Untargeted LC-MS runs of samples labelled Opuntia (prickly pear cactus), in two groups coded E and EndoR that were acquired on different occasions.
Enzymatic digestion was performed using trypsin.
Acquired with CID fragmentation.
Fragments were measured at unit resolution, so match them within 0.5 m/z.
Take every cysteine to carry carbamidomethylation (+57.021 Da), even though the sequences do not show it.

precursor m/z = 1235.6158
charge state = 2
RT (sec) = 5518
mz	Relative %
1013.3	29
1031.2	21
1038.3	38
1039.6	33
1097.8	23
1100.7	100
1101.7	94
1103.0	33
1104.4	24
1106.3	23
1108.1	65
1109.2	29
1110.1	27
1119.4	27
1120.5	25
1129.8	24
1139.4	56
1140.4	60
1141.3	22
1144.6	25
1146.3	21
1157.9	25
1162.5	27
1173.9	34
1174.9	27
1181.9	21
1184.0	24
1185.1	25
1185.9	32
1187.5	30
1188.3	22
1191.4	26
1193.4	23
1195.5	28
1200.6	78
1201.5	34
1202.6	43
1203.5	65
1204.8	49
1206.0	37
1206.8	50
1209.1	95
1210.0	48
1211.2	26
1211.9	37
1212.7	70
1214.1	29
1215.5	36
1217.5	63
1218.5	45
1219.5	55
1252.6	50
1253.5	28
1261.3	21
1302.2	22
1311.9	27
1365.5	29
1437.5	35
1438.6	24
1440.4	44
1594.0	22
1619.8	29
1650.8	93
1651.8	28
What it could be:
1) FNLSQNAGSWLLTTYLDEELR | fairly high, 90%
PTMs: none
Formula: C111H168N28O36
Calculated monoisotopic mass: 2469.2176 Da
Precursor mass error: -0.2 ppm
Explained intensity: 8%
Bond coverage: 4 of 20
Neutral mass: 2469.217 Da
Assignments: 1038.3 is y8, 1139.4 is y9, 1252.6 is y10, 1253.5 is y10 M+1, 1365.5 is y11